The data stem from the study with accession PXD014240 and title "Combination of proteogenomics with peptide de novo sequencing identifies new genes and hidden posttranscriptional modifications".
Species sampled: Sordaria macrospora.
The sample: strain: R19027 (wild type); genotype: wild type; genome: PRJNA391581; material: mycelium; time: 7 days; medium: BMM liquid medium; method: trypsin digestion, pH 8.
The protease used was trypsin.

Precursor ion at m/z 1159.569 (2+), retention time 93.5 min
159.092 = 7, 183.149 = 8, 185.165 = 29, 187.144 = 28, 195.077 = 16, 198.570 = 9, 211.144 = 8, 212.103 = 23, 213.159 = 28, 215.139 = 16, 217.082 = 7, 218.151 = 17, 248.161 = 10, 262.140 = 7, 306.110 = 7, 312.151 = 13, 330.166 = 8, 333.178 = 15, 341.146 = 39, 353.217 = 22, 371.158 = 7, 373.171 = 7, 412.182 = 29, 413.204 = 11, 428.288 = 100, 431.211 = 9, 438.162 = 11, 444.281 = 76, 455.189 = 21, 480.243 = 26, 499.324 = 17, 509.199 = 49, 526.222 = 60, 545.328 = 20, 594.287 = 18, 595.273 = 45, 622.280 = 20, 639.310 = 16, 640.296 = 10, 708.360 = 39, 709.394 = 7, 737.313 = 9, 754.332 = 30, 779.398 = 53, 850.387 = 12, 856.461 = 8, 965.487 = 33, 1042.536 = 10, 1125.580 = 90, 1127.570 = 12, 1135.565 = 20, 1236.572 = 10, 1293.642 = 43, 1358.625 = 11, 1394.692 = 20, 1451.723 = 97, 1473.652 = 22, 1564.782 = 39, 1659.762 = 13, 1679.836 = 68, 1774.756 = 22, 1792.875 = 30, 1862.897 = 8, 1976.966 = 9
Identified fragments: Imm-W (159.092), b2-17 (195.077), b2 (212.103), y2 (262.140), y3 (333.178), b3 (341.146), internal PENA (412.182), b4-17 (438.162), b4 (455.189), y4 (480.243), b5-17 (509.199), b5 (526.222), y5 (595.273), b6-17 (622.280), b6 (639.310), internal PENAID (640.296), y6 (708.360), b7-17 (737.313), b7 (754.332), y7 (779.398), b8-17 (850.387), y8 (965.487), y10 (1135.565), y12 (1293.642), y13 (1394.692), y14 (1451.723), y15 (1564.782), y16 (1679.836)
Best match: NPENAIDLGTGTGLWAIDFADK, 99%
Chemical formula: C103H156N26O35; Calculated mass: 2317.1226 Da; Explained intensity: 54%; Backbone bonds with an ion: 17 of 21; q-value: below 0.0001; Order not shown by the fragments: N1-P2, G11-T12, G13-L14, D21-K22